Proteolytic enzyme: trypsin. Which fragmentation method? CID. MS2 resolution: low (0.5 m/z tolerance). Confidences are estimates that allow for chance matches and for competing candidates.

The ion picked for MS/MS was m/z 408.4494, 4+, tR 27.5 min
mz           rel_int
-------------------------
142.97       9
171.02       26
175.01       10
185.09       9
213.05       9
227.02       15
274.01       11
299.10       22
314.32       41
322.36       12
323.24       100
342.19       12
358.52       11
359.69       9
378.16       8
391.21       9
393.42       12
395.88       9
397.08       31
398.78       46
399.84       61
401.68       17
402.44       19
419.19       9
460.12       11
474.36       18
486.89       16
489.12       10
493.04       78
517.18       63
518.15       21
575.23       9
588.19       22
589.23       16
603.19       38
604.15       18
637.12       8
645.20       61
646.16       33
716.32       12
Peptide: unknown
Observed mass: 1629.768 Da